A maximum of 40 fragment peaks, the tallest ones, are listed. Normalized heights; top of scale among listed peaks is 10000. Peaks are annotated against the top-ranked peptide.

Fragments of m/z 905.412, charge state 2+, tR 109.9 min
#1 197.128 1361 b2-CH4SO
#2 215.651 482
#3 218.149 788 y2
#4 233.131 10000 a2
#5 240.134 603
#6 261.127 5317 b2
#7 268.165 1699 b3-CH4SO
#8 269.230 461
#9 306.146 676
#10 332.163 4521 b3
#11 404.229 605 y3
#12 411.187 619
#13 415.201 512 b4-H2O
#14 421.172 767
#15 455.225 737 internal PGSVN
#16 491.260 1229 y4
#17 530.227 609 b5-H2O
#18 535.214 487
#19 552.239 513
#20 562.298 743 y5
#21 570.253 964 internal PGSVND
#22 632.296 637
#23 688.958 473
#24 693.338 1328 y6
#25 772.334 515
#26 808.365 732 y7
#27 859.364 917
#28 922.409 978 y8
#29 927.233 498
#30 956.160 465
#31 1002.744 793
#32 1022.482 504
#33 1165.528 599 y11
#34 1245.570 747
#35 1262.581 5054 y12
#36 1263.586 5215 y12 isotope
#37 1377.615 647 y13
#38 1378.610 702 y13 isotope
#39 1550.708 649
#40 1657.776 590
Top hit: M[+15.9949]IATDPGSVNDMASWAK
ID confidence: 99%
Other candidates: none in contention
Explained intensity: 80% | Backbone bonds with an ion: 12 of 16 | Protein: UPF0033 domain-containing protein (CT0847, Q8KE43) | Measured neutral mass: 1808.809 Da

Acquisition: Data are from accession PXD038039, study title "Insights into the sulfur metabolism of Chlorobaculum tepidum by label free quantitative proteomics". Sample from Chlorobaculum tepidum TLS. The sample: material: whole cell lysate; time: 40 hours post incubation. Digested with trypsin. Fragmentation: HCD.